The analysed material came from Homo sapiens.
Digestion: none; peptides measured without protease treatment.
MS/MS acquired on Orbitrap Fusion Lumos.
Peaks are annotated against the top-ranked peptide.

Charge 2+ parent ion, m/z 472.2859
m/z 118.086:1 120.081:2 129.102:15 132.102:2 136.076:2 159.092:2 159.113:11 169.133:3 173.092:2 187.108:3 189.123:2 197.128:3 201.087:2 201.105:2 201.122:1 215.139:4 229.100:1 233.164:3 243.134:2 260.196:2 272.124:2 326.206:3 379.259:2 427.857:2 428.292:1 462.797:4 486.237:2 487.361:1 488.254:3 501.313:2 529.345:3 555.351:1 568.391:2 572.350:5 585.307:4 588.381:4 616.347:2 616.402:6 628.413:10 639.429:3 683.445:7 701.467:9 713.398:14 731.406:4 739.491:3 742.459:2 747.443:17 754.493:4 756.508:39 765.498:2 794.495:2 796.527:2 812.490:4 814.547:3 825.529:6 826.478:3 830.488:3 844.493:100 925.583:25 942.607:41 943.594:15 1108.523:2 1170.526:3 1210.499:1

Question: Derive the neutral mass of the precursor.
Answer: 942.557 Da = 2 × (m/z − 1.00728).

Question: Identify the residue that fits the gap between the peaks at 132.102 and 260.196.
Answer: The difference is 128.094, which corresponds to lysine (K), residue mass 128.095.

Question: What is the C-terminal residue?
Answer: L/I = leucine or isoleucine.

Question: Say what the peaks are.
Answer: 132.102 y1 +L; 260.196 y2 +K; 487.361 y4 +KV; 616.402 y5 +E; 747.443 y6 +M; 844.493 y7 +P; 197.128 b2 +VP; 585.307 b5 +MEK; 826.478 y7-H2O; 169.133 a2; 486.237 internal PMEK; 488.254 internal MEKV; 713.398 internal PMEKVK

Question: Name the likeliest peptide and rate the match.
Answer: VPMEKVKL
Probability: 99%

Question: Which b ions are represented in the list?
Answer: b2 and b5.

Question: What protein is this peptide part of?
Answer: GATOR2 complex protein MIOS (MIOS, Q9NXC5), residues 156 to 163.

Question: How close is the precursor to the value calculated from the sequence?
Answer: Calc. m/z 472.2859, error 0.0 ppm.

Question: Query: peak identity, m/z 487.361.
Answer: m/z 487.361 = y4; the last 4 residues (KVKL), charge 1+.